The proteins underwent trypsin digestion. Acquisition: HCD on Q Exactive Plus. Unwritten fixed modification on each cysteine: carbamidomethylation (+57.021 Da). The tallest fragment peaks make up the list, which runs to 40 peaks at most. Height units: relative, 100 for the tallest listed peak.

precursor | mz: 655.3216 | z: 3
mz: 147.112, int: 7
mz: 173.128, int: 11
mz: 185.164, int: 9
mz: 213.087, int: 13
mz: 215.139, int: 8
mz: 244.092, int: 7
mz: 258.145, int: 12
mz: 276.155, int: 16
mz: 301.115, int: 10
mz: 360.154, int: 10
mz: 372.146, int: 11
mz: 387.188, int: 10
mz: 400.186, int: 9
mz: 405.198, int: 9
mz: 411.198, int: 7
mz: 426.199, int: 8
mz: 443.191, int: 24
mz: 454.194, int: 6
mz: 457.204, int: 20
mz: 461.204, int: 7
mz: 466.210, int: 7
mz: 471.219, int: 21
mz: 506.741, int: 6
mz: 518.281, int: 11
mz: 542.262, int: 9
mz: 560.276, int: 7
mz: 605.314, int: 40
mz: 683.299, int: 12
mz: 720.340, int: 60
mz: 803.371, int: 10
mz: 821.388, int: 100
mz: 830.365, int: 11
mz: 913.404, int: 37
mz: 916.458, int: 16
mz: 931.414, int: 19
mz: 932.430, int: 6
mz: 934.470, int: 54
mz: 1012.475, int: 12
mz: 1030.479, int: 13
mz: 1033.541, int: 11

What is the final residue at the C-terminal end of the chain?
Lysine, written K.

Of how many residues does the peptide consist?
18 residues in total.

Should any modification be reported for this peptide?
Yes, it has deamidation on N13.

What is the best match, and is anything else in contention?
VGDQAPDFTVLTN(deam)SLEEK (0.99)

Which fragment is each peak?
y1 = 147.112, y2 = 276.155, y3 = 405.198, y4 = 518.281, y5 = 605.314, y6 = 720.340, y7 = 821.388, y7 2+ = 411.198, y8 = 934.470, y9 = 1033.541, b4 = 400.186, b5 = 471.219, b7 = 683.299, b8 = 830.365, b9 = 931.414, b10 = 1030.479, y2-H2O = 258.145, y3-H2O = 387.188, y7-H2O = 803.371, y8-H2O = 916.458, b5-NH3 = 454.194, b9-H2O = 913.404, b10-H2O = 1012.475, internal PD = 213.087, internal LT = 215.139, internal DQ = 244.092, internal GDQ = 301.115, internal PDF = 360.154, internal PDFT = 461.204